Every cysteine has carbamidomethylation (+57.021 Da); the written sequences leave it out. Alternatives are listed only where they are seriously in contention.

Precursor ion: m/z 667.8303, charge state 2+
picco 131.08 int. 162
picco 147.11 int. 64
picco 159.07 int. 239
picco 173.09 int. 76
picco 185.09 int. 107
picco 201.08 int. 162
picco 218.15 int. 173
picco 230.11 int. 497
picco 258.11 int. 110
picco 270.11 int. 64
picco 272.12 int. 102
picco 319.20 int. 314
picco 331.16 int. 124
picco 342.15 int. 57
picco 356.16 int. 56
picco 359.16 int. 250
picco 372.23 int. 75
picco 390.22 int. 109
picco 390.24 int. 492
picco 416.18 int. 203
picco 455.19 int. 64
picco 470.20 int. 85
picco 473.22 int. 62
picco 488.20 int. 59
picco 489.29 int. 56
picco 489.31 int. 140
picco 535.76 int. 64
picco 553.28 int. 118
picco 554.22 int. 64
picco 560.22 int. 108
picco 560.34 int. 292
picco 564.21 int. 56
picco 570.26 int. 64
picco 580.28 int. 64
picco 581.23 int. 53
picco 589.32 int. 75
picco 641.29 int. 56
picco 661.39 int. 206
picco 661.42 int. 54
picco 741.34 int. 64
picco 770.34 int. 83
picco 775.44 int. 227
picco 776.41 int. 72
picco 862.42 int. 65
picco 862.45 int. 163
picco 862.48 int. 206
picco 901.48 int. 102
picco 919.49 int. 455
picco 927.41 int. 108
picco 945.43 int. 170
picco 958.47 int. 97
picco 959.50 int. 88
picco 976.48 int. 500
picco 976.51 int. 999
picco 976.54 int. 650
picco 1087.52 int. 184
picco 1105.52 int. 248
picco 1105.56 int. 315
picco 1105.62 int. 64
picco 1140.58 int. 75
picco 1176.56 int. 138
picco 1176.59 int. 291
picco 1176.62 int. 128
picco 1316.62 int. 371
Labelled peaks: {"y(1)": 147.11, "y(2)": 218.15, "y(3)": 319.20, "y(4)": 390.24, "y(5)": 489.31, "y(6)": 560.34, "y(7)": 661.39, "y(8)": 775.44, "y(9)": 862.45, "y(10)": 919.49, "y(11)": 976.51, "y(12)": 1105.56, "y(12)^2": 553.28, "y(13)": 1176.59, "b(2)": 159.07, "b(3)": 230.11, "b(4)": 359.16, "b(5)": 416.18, "b(7)": 560.22, "b(11)": 945.43, "y(4)-H2O": 372.23, "y(10)-H2O": 901.48, "y(11)-NH3": 959.50, "y(12)-H2O": 1087.52, "y(13)-NH3^2": 580.28, "b(6)-H2O": 455.19, "b(11)-H2O": 927.41, "a(2)": 131.08, "a(4)": 331.16, "internal-TA": 173.09, "internal-AE": 201.08, "internal-AEG": 258.11}
Sequence: SAAEGGSNTAVATAK
How sure: 99%
Modified residues: none
Molecular formula: C53H91N17O23
Calculated monoisotopic mass: 1333.6474 Da
Precursor mass error: -1.0 ppm
Intensity explained: 64%
Bond coverage: 13 of 14
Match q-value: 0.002
Observed mass: 1333.646 Da
Peptide ends: one end was not made by the enzyme

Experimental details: The sample: organism: Mycobacterium bovis BCG; medium: Sauton medium; extract: SDS-PAGE gel band, in-gel trypsin digest. The digestion used trypsin. MS/MS acquired on TripleTOF 5600.